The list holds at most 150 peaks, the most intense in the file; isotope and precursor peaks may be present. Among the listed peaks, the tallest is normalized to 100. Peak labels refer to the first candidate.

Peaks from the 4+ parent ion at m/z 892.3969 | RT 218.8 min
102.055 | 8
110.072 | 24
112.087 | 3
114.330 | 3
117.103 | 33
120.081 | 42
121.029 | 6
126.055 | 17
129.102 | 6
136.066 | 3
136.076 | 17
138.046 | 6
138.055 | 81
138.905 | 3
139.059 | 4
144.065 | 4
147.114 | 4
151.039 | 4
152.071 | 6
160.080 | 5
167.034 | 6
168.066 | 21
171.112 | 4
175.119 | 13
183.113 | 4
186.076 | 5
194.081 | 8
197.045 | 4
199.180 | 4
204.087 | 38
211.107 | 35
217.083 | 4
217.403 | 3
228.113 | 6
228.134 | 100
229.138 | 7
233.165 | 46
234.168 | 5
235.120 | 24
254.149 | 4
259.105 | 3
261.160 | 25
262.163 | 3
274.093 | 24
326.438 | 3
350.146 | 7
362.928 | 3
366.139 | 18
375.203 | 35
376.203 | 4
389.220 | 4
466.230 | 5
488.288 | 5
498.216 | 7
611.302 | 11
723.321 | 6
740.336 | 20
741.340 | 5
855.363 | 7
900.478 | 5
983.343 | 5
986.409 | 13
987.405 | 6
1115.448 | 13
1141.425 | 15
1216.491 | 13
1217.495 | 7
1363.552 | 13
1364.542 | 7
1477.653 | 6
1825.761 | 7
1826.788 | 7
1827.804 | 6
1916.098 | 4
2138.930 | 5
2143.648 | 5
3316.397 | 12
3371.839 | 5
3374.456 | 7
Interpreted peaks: {"228.134": "b2", "233.165": "int(FI-28)", "120.081": "F immonium", "375.203": "b3", "211.107": "b2-17", "261.160": "int(FI)", "110.072": "H immonium", "235.120": "int(PH)", "740.336": "y5", "136.076": "Y immonium", "1363.552": "y10", "1115.448": "y8", "175.119": "y1", "986.409": "y7", "1216.491": "y9", "611.302": "y4", "102.055": "E immonium", "855.363": "y6", "498.216": "y3", "350.146": "int(PHD)", "229.138": "b2 M+1", "1217.495": "y9 M+1", "1825.761": "y14", "3374.456": "b28-18", "987.405": "y7 M+1", "723.321": "y5-17", "741.340": "y5 M+1", "234.168": "int(FI-28) M+1", "488.288": "b4", "171.112": "int(LG)", "376.203": "b3 M+1", "389.220": "int(QFI)", "262.163": "int(FI) M+1", "112.087": "R-17 immonium"}
Candidates: {"VQFILGTEDDDEEHIPHDLFTEMDELC(cam)YR": "90%"}
PTMs: carbamidomethylation on C27 | Elemental formula: C155H228N38O55S2 | Calculated monoisotopic mass: 3565.5654 Da | Measured neutral mass: 3565.558 Da | Residues whose order the peaks leave open: V1-Q2, L5-I15, P16-L19, C27-Y28

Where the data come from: The sample was sourced from Homo sapiens. Proteome profiling of primary human endothelial cells (HUVEC) and fibroblasts stimulated with interleukin 1-beta, fractionated into secreted, cytoplasmic and nuclear proteins, to define cell type-specific inflammatory signatures. This dataset holds the cytoplasmic fraction of untreated control endothelial cells only. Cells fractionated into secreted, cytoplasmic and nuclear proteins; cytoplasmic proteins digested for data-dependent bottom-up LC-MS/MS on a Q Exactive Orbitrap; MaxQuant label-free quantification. Sample details: strain: HUVEC (primary human umbilical vein endothelial cells); material: endothelial cells; extract: cytoplasmic protein fraction; treatment: untreated control; method: Q Exactive, data-dependent acquisition, label-free. Protease used: trypsin. The spectra were recorded with HCD fragmentation.